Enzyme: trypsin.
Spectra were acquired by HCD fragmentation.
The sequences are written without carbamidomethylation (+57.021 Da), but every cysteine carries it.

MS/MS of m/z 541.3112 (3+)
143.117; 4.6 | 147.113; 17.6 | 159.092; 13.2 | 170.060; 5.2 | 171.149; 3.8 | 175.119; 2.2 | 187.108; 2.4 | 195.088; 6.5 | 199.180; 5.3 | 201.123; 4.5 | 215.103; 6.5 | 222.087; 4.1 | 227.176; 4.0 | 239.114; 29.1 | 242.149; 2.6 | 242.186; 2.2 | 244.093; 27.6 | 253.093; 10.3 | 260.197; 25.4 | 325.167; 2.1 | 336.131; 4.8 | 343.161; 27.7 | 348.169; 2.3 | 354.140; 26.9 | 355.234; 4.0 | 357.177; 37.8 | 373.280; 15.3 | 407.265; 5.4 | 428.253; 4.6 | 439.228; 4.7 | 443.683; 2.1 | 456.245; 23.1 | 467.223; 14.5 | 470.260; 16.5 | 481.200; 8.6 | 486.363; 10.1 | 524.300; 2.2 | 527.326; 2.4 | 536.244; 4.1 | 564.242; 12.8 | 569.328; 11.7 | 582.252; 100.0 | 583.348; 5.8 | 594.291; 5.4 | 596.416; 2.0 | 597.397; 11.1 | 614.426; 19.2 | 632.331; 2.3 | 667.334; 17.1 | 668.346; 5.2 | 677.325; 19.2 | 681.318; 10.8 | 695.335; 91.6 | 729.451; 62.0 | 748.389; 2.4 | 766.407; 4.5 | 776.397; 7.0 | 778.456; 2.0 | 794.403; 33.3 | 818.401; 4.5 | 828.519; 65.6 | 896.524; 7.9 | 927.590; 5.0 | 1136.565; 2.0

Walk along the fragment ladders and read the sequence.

The neutral mass is 1620.912 Da for the 3+ precursor at m/z 541.3112.

From a start of water plus a proton (19.018), the y ions read from the C-terminal end:
y1 147.113: +128.095 = K
y2 260.197: +113.084 = L/I
y3 373.280: +113.083 = L/I
y4 486.363: +113.083 = L/I
y5 614.426: +128.063 = Q
y6 729.451: +115.025 = D
y7 828.519: +99.068 = V
y8 927.590: +99.071 = V
Difference between MH+ and the last y ion: 694.33 = a stretch that the mass alone does not identify

The b ladder begins at 1.007 (a proton) and is read from the N-terminus:
b2 239.114: +238.107 = a gap, perhaps H + T
b3 354.140: +115.026 = D
b4 467.223: +113.083 = L/I
b5 582.252: +115.029 = D
b6 695.335: +113.083 = L/I
b7 794.403: +99.068 = V
b(n) 1136.565: +342.162 = a gap, perhaps R + W

Sequence with mass gaps: (238.107 Da)DLDLVVDQLLLK. I and L are not distinguished.

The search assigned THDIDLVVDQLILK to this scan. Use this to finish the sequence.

The gap of 238.107 is TH, calculated 238.107.
The peptide's calculated mass is 1620.909 Da.

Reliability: 0.99
Peak annotations: {"147.11": "y(1)", "260.20": "y(2)", "373.28": "y(3)", "486.36": "y(4)", "614.43": "y(5)", "729.45": "y(6)", "828.52": "y(7)", "927.59": "y(8)", "239.11": "b(2)", "354.14": "b(3)", "467.22": "b(4)", "582.25": "b(5)", "695.34": "b(6)", "348.17": "b(6)(2+)", "794.40": "b(7)", "1136.57": "b(10)", "242.19": "y(2)-H2O", "597.40": "y(5)-NH3", "336.13": "b(3)-H2O", "564.24": "b(5)-H2O", "677.33": "b(6)-H2O", "776.40": "b(7)-H2O", "439.23": "a(4)", "766.41": "a(7)", "187.11": "internal-VD-CO", "199.18": "internal-LI-CO", "215.10": "internal-VD", "227.18": "internal-LI", "242.15": "internal-QL", "244.09": "internal-DQ", "253.09": "internal-HD", "343.16": "internal-VDQ", "355.23": "internal-QLI", "357.18": "internal-DQL", "456.25": "internal-VDQL", "470.26": "internal-DQLI"}